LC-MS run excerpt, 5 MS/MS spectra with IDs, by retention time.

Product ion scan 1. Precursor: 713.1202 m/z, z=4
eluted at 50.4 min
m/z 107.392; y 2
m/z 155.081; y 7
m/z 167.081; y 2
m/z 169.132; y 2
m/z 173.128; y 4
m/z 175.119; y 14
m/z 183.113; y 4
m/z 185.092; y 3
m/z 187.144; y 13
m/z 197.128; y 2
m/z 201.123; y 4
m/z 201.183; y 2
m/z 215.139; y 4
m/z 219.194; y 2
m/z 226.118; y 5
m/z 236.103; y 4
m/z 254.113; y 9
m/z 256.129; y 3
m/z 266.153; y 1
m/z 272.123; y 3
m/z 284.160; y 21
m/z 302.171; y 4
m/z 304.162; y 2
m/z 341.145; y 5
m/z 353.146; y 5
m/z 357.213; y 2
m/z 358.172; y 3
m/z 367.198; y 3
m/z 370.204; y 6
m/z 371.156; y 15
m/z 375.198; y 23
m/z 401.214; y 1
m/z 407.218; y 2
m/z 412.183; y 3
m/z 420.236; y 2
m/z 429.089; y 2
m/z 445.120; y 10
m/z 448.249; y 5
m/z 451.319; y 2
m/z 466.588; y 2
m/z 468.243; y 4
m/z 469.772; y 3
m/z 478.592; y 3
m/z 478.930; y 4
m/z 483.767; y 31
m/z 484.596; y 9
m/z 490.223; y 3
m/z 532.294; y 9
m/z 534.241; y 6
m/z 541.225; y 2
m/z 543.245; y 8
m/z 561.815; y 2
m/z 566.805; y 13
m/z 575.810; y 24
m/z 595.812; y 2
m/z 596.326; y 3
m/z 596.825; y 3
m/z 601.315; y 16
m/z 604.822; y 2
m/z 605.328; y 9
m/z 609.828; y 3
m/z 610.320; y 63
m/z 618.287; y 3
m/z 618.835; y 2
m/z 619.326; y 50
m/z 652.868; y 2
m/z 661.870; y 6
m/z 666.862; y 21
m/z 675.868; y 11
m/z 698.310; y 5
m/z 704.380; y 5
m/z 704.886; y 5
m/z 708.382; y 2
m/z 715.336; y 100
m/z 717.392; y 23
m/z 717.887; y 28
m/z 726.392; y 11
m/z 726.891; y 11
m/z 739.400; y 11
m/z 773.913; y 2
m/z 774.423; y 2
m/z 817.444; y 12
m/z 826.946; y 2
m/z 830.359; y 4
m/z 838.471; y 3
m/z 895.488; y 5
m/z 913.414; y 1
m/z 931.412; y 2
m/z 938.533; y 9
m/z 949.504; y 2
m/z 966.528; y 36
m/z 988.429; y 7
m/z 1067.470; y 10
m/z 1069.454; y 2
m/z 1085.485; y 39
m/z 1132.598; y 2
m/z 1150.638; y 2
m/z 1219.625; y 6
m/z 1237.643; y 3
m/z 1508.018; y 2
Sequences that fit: {"[+304.2054]-RYDVGAPSSITISLPGTDPQDAER": 0.99}
Interpreted peaks: 155.081 (PG internal) | 167.081 (PS-H2O internal) | 173.128 (SI-CO internal) | 175.119 (y1) | 183.113 (SI-H2O internal) | 185.092 (PS internal) | 187.144 (IT-CO internal) | 197.128 (IT-H2O internal) | 201.123 (SI internal) | 215.139 (IT internal) | 226.118 (PQ internal) | 256.129 (APS internal) | 272.123 (DVG internal) | 284.160 (SIT-H2O internal) | 302.171 (SIT internal) | 304.162 (y2) | 341.145 (DPQ internal) | 358.172 (y6++) | 370.204 (b3++) | 371.156 (PGTD internal) | 375.198 (y3) | 412.183 (PQDA internal) | 448.249 (b5++) | 483.767 (b6++) | 490.223 (y4) | 532.294 (b7++) | 534.241 (y10-H2O++) | 541.225 (PQDAE internal) | 543.245 (y10++) | 566.805 (b8-H2O++) | 575.810 (b8++) | 610.320 (b9-H2O++) | 618.287 (y5) | 619.326 (b9++) | 666.862 (b10-H2O++) | 675.868 (b10++) | 698.310 (y6-NH3) | 715.336 (y6) | 717.392 (b11-H2O++) | 717.887 (b11-H2O++ M+1) | 726.392 (b11++) | 726.891 (b11++ M+1) | 739.400 (b3) | 774.423 (b12-NH3++) | 817.444 (b13-H2O++) | 830.359 (y7) | 838.471 (b4) | 895.488 (b5) | 931.412 (y8) | 938.533 (a6) | 949.504 (b6-NH3) | 966.528 (b6) | 988.429 (y9) | 1067.470 (y10-H2O) | 1085.485 (y10) | 1132.598 (b8-H2O) | 1219.625 (b9-H2O) | 1237.643 (b9)

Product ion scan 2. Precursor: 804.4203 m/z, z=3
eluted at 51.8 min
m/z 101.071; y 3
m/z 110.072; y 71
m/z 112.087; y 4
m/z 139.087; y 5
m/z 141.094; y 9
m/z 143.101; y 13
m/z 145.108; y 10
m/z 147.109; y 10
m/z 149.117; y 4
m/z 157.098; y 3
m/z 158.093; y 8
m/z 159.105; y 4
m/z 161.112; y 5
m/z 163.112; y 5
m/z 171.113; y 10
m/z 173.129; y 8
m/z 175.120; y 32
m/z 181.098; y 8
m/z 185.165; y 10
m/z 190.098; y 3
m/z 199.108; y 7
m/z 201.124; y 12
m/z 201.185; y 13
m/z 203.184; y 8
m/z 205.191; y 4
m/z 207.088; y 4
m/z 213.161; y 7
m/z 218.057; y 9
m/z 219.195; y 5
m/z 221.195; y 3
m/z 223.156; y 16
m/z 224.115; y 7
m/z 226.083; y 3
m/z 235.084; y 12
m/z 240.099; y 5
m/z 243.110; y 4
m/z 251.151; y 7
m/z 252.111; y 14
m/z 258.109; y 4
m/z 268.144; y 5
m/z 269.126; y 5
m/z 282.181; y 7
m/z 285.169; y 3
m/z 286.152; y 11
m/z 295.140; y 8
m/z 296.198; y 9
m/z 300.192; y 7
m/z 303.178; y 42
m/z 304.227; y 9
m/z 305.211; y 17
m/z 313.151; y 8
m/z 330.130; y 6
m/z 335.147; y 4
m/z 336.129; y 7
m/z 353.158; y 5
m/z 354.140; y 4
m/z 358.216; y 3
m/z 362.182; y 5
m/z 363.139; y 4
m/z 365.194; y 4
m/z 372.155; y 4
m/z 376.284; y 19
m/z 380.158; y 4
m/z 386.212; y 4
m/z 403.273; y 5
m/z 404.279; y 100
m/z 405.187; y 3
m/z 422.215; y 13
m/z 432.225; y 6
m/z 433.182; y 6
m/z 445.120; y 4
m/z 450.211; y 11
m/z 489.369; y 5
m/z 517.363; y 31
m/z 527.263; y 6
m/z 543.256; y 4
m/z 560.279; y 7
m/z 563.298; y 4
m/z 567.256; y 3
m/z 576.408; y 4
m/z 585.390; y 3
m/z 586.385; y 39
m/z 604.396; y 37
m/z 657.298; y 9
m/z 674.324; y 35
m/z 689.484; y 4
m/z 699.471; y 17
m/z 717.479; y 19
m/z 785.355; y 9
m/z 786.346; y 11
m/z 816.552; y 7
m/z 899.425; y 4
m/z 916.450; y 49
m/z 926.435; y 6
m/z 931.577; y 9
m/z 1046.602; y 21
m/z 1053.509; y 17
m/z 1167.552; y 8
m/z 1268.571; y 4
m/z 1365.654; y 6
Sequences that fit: {"[+304.2054]-VLSLVDDPTNHIENQEQR": 0.99}
Interpreted peaks: 101.071 (imm Q) | 110.072 (imm H) | 112.087 (imm R-NH3) | 158.093 (y1-NH3) | 171.113 (PT-CO internal) | 173.129 (LS-CO internal) | 175.120 (y1) | 181.098 (PT-H2O internal) | 185.165 (LV-CO internal) | 199.108 (PT internal) | 201.124 (LS internal) | 213.161 (LV internal) | 223.156 (HI-CO internal) | 224.115 (NH-CO internal) | 240.099 (QE-H2O internal) | 243.110 (NQ internal) | 251.151 (HI internal) | 252.111 (NH internal) | 258.109 (QE internal) | 282.181 (SLV-H2O internal) | 285.169 (y2-H2O) | 286.152 (y2-NH3) | 295.140 (PTN-H2O internal) | 300.192 (SLV internal) | 303.178 (y2) | 305.211 (intact tag) | 313.151 (PTN internal) | 330.130 (VDD internal) | 335.147 (TNH-H2O internal) | 353.158 (TNH internal) | 354.140 (ENQ-H2O internal) | 365.194 (NHI internal) | 372.155 (ENQ internal) | 376.284 (a1) | 404.279 (b1) | 432.225 (y3) | 450.211 (y7-NH3++) | 489.369 (a2) | 517.363 (b2) | 527.263 (y8++) | 543.256 (y4-NH3) | 560.279 (y4) | 563.298 (PTNHI internal) | 576.408 (a3) | 586.385 (b3-H2O) | 604.396 (b3) | 657.298 (y5-NH3) | 674.324 (y5) | 689.484 (a4) | 699.471 (b4-H2O) | 717.479 (b4) | 785.355 (y6-H2O) | 786.346 (y6-NH3) | 816.552 (b5) | 899.425 (y7-NH3) | 916.450 (y7) | 931.577 (b6) | 1046.602 (b7) | 1053.509 (y8) | 1167.552 (y9) | 1365.654 (y11)

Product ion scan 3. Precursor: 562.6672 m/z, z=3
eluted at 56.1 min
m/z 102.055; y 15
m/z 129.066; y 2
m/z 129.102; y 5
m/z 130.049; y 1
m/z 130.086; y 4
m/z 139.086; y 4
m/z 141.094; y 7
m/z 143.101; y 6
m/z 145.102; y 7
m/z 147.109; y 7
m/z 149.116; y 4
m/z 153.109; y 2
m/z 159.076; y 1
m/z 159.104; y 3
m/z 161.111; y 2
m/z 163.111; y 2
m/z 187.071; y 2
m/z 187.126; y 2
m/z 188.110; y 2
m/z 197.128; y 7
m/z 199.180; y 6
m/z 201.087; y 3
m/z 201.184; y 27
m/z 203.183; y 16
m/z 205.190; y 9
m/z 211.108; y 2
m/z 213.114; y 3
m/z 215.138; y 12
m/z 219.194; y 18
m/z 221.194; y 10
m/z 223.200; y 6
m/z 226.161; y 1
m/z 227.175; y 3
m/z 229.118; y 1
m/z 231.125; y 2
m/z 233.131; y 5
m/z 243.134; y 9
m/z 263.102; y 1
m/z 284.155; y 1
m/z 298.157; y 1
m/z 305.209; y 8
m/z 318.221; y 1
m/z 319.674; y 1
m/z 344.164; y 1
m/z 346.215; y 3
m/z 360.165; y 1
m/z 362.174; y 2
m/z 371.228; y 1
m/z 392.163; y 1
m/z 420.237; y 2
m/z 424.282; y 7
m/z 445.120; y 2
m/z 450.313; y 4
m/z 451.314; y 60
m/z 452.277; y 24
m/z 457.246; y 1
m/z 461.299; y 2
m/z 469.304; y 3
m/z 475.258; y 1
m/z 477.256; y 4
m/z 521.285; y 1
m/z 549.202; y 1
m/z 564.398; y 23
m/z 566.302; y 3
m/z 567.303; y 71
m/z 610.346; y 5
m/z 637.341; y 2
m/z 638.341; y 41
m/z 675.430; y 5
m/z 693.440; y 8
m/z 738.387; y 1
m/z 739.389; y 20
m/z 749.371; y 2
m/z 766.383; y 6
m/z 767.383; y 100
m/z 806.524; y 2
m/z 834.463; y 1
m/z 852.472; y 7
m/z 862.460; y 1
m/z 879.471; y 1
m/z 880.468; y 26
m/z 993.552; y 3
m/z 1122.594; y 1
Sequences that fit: {"[+304.2054]-FDAELLEIK[+304.2054]": 0.99}
Interpreted peaks: 102.055 (imm E) | 159.076 (DA-CO internal) | 187.071 (DA internal) | 199.180 (LL-CO internal) | 201.087 (AE internal) | 215.138 (EL-CO internal) | 226.161 (y1++) | 227.175 (LL internal) | 243.134 (EL internal) | 305.209 (intact tag) | 424.282 (a1) | 451.314 (y1) | 452.277 (b1) | 469.304 (LLEI internal) | 564.398 (y2) | 567.303 (b2) | 610.346 (a3) | 638.341 (b3) | 675.430 (y3-H2O) | 693.440 (y3) | 739.389 (a4) | 749.371 (b4-H2O) | 767.383 (b4) | 806.524 (y4) | 852.472 (a5) | 862.460 (b5-H2O) | 880.468 (b5) | 993.552 (b6) | 1122.594 (b7)

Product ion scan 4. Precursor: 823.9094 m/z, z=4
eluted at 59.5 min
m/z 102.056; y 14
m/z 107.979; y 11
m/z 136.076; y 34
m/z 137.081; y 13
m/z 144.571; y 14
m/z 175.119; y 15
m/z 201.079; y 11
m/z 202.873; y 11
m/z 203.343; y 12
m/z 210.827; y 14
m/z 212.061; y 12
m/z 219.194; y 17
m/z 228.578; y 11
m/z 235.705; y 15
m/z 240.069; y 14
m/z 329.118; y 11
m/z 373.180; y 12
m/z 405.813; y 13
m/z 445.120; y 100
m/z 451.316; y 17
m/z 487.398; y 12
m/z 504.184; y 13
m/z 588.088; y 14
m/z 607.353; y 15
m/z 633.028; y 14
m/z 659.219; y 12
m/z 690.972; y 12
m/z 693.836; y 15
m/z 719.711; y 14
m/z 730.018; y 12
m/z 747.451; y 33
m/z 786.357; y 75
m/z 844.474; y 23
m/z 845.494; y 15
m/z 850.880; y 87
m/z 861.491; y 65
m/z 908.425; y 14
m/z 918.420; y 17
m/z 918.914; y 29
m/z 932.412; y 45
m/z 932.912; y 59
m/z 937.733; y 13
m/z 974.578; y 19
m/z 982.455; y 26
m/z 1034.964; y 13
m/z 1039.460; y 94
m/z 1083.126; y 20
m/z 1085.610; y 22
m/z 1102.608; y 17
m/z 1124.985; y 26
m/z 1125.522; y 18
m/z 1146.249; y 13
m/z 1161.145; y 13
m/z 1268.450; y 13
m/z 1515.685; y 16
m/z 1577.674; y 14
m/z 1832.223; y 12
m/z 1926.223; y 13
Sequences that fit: {"[+304.2054]-NC[+57.0215]GSFTREEADEYVDIGALNGVFVLGR": 0.90}
Interpreted peaks: 102.056 (imm E) | 136.076 (imm Y) | 175.119 (y1) | 747.451 (y7) | 786.357 (b11++) | 844.474 (y8-NH3) | 850.880 (b12++) | 861.491 (y8) | 932.412 (b13++) | 932.912 (b13++ M+1) | 974.578 (y9) | 1039.460 (b15++) | 1085.610 (y11-NH3)

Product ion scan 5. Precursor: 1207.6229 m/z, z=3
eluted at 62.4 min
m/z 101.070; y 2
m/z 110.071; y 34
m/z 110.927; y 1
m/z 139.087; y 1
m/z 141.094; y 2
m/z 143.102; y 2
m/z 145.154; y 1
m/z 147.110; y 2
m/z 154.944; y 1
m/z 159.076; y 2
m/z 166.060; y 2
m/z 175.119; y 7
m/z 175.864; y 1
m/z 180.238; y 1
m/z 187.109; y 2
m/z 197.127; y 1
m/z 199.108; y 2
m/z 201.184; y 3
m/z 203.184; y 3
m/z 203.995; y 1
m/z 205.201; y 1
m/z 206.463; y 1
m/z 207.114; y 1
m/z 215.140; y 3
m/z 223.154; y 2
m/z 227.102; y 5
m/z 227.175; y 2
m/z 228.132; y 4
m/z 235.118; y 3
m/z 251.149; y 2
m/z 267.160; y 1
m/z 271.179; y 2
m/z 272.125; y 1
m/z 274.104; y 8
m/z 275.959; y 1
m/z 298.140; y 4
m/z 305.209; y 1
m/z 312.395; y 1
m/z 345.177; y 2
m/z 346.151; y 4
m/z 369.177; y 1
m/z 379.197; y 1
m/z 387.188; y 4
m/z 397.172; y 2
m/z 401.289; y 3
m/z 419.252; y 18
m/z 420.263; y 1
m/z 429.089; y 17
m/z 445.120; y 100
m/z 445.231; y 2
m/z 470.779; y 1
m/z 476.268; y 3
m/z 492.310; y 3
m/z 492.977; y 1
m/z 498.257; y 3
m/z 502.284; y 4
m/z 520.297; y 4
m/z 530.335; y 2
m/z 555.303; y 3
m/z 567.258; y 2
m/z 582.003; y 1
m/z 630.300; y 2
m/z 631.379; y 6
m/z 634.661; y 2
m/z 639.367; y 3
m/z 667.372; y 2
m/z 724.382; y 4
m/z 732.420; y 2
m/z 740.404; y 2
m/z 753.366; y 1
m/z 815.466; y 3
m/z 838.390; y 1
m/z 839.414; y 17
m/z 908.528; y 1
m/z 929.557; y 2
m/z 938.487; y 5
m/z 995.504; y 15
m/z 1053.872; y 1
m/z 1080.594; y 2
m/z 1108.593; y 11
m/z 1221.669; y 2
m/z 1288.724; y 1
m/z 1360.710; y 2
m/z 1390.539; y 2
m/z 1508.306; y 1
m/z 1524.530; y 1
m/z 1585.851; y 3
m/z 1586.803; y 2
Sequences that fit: {"[+304.2054]-NTFGDVGLLTGDVQLHPEASC[+57.0215]LIM[+15.9949]TTEILR": 0.90}
Interpreted peaks: 101.070 (imm Q) | 110.071 (imm H) | 175.119 (y1) | 271.179 (y2-NH3) | 272.125 (GDV internal) | 274.104 (TGD internal) | 298.140 (PEA internal) | 305.209 (intact tag) | 387.188 (LTGD internal) | 401.289 (y3) | 419.252 (b1) | 445.231 (TTEI internal) | 492.310 (a2) | 502.284 (b2-H2O) | 520.297 (b2) | 530.335 (y4) | 631.379 (y5) | 639.367 (a3) | 667.372 (b3) | 724.382 (b4) | 732.420 (y6) | 815.466 (y7-CH4SO) | 839.414 (b5) | 938.487 (b6) | 995.504 (b7) | 1080.594 (a8) | 1108.593 (b8) | 1221.669 (b9)

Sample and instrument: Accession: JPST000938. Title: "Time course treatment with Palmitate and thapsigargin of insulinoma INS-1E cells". Sample: Rattus rattus. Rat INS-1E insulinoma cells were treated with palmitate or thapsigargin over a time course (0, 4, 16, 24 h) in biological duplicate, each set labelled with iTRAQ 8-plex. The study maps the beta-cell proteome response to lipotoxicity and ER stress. The digesting enzyme was trypsin. The mass spectrometer used was LTQ Orbitrap Velos, with HCD as the fragmentation method.